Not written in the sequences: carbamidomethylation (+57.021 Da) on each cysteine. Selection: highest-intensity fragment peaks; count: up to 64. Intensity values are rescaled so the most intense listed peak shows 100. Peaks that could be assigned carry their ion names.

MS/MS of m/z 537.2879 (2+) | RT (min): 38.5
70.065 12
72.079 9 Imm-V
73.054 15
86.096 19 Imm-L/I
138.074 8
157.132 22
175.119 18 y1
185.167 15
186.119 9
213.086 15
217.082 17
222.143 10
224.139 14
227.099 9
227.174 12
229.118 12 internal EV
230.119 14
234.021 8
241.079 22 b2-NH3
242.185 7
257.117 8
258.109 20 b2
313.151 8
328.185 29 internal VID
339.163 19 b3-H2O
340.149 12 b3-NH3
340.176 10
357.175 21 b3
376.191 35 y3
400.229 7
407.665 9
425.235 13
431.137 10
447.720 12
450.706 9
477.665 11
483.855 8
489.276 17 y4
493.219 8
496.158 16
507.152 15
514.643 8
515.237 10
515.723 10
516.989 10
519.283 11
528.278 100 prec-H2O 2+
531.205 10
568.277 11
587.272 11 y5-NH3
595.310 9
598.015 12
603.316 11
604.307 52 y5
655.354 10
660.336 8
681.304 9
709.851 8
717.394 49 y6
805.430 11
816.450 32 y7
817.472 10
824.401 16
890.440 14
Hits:
#1 QEVIDLSNR, very strong
Mods: none | Elemental formula: C44H76N14O17 | Calculated mass: 1072.5513 Da | Cleavages seen: 6 of 8 | Source protein: ABC transporter ATP-binding protein (rbsA, I3R4M4) | Location: 121-129 | Organism: Haloferax mediterranei | Precursor neutral mass: 1072.561 Da

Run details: The specimen is from Haloferax mediterranei ATCC 33500. Proteins were subjected to digestion with trypsin. Which fragmentation method? CID.